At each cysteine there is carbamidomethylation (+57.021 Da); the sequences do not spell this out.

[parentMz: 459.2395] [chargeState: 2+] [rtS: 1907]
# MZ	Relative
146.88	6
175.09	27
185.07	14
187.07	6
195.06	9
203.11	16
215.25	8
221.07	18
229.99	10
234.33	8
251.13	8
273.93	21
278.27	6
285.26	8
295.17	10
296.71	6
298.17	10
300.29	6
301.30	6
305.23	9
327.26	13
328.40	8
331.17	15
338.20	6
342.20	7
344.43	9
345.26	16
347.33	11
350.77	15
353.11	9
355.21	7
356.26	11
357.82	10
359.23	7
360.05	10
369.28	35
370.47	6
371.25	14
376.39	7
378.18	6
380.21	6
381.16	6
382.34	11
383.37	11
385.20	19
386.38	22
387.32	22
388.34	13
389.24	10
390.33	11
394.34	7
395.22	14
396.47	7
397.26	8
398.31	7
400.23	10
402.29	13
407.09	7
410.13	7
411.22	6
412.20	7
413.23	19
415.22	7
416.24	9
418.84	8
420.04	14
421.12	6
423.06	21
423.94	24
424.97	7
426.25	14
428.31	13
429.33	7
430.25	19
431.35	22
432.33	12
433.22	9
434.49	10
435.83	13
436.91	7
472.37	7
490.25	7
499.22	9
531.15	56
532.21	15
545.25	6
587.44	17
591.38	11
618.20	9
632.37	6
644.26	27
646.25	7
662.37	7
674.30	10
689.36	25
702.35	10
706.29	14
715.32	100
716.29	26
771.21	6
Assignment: AMALAEPSK 98%
Elemental formula: C39H68N10O13S; Calculated monoisotopic mass: 916.4688 Da; Matched intensity: 29%; Cleavages seen: 5 of 8; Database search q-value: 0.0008; Protein: Universal stress protein (PP_2132, Q88L05); Protein positions: 23-31; Order not fixed by the main ion series: A1-M2, A5-E6, P7-S8
Ion assignments: 175.09 a2 | 185.07 b2-H2O | 203.11 b2 | 273.93 b3 | 331.17 y3 | 369.28 b4-H2O | 370.47 b4-H2O M+1 | 531.15 y5 | 532.21 y5 M+1 | 644.26 y6 | 715.32 y7 | 716.29 y7 M+1 | 771.21 b8

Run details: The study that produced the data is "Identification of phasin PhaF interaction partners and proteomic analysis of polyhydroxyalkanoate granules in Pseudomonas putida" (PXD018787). Source species: Pseudomonas putida KT2440. Experimental condition: strain: KT2440; material: PHA granules; medium: M63 nitrogen-limited minimal medium with 15 mM sodium octanoate; time: 24 hours; extract: glycerol gradient granule isolation. Protein cleavage by trypsin. Fragmentation: CID; instrument: LTQ Orbitrap Velos. Fragment tolerance: 0.5 m/z.